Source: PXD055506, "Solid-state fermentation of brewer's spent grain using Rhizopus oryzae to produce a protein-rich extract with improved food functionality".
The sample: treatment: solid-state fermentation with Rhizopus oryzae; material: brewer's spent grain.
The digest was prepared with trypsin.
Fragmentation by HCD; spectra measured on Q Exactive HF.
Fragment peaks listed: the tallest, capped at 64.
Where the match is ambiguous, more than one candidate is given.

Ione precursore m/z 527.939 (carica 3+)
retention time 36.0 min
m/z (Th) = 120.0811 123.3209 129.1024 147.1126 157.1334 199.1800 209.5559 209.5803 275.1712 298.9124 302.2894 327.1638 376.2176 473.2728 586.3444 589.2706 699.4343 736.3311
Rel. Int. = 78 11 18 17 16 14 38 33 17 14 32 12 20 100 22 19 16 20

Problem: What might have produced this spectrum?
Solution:
#1 LAM(+15.99)QEFM(+15.99)ILPTGAK - 99%

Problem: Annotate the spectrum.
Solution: y1 +K (147.1126), y3 +GA (275.1712), y4 +T (376.2176), y5 +P (473.2728), y6 +L (586.3444), y7 +I (699.4343), b5 (589.2706), b6 +F (736.3311), y1-H2O (129.1024), a2 (157.1334), internal PTGA (327.1638), immonium F (120.0811)

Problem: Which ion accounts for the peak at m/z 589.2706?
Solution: m/z 589.2706 is assigned as b5, that is, the first 5 residues (LAMQE), charge 1+.

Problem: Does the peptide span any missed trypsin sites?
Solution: None present.